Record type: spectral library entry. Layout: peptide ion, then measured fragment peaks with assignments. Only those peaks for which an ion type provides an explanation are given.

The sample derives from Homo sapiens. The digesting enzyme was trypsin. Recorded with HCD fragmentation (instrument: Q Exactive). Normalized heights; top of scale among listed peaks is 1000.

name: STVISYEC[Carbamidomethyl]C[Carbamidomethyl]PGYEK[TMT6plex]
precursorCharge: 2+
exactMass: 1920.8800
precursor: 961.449
ms2:
  133.043: 138  # C(cam) immonium
  136.076: 337  # Y immonium
  155.081: 193  # PG internal
  171.076: 378  # b2-18
  185.165: 109  # VI-28 internal
  189.087: 174  # b2
  201.123: 159  # TV internal
  213.160: 72  # VI internal
  223.107: 218  # SY-28 internal
  230.170: 750  # cleaved tag
  251.102: 153  # SY internal
  270.144: 1000  # b3-18
  288.155: 250  # b3
  293.112: 85  # YE internal
  376.275: 524  # y1
  380.144: 88  # SYE internal
  505.318: 281  # y2
  668.382: 98  # y3
  725.401: 143  # y4
  822.455: 857  # y5
  982.486: 106  # y6
  1142.515: 95  # y7
Posterior probability: 99%

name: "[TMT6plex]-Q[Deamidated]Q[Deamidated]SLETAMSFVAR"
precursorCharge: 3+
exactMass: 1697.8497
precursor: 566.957
ms2:
  102.055: 568  # E immonium
  104.053: 291  # M immonium
  120.081: 525  # F immonium
  175.119: 545  # y1
  207.113: 192  # SF-28 internal
  229.129: 174  # y2-17
  230.170: 613  # cleaved tag
  235.108: 206  # SF internal
  246.156: 147  # y2
  345.224: 168  # y3
  359.213: 187  # b1
  488.255: 351  # b2
  492.293: 266  # y4
  547.292: 153  # a3
  557.277: 290  # b3-18
  575.287: 1000  # b3
  579.325: 733  # y5
  660.376: 237  # a4
  688.371: 616  # b4
  710.364: 456  # y6
  781.403: 176  # y7
  817.413: 422  # b5
  882.449: 153  # y8
  900.449: 218  # b6-18
Posterior probability: 99%

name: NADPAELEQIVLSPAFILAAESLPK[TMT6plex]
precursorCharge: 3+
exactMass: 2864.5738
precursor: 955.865
ms2:
  120.081: 148  # F immonium
  141.102: 68  # PA-28 internal
  169.061: 36  # b2-17
  169.097: 185  # PA internal
  185.092: 32  # SP internal
  185.128: 28  # LA internal
  186.087: 109  # b2
  201.087: 26  # AE internal
  230.170: 180  # cleaved tag
  256.129: 75  # SPA internal
  298.140: 103  # PAE internal
  301.114: 41  # b3
  316.165: 130  # PAF internal
  371.192: 27  # LEQ internal
  376.275: 171  # y1
  403.197: 33  # SPAF internal
  411.223: 44  # PAEL internal
  429.250: 52  # PAFI internal
  473.328: 1000  # y2
  540.266: 30  # PAELE internal
  542.334: 25  # PAFIL internal
  586.413: 68  # y3
  598.246: 37  # b6
  668.324: 37  # PAELEQ internal
  673.444: 92  # y4
  711.330: 38  # b7
  802.487: 53  # y5
  840.373: 24  # b8
  873.523: 49  # y6
  944.561: 29  # y7
  1081.510: 25  # b10
Posterior probability: 99%

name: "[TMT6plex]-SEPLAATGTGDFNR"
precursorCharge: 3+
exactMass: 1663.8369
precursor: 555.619
ms2:
  112.087: 55  # R-17 immonium
  120.081: 204  # F immonium
  141.066: 57  # TG-18 internal
  158.092: 89  # y1-17
  159.076: 111  # TG internal
  175.119: 284  # y1
  230.170: 481  # cleaved tag
  272.135: 107  # y2-17
  317.202: 150  # b1
  374.672: 85  # y7-18(2+)
  418.249: 140  # a2
  419.203: 69  # y3-17
  436.230: 450  # y3
  446.244: 1000  # b2
  543.297: 534  # b3
  551.257: 87  # y4
  608.278: 228  # y5
  628.388: 250  # a4
  656.381: 677  # b4
  699.424: 98  # a5
  709.326: 131  # y6
  727.418: 389  # b5
  748.337: 57  # y7-18
  766.347: 222  # y7
  798.455: 95  # b6
  867.394: 87  # y8
Posterior probability: 99%

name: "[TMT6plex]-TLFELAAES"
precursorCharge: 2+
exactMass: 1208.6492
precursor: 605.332
ms2:
  102.055: 288  # E immonium
  106.050: 167  # y1
  115.087: 68  # AA-28 internal
  120.081: 172  # F immonium
  143.082: 80  # AA internal
  173.092: 129  # AE-28 internal
  185.128: 31  # LA internal
  201.087: 184  # AE internal
  217.082: 352  # y2-18
  230.170: 131  # cleaved tag
  235.092: 30  # y2
  277.118: 22  # FE internal
  288.119: 42  # y3-18
  303.223: 25  # a1
  331.218: 121  # b1
  416.307: 26  # a2
  444.302: 236  # b2
  563.375: 33  # a3
  591.370: 246  # b3
  692.418: 112  # a4
  720.412: 1000  # b4
  805.502: 43  # a5
  833.496: 326  # b5
  904.533: 119  # b6
Posterior probability: 99%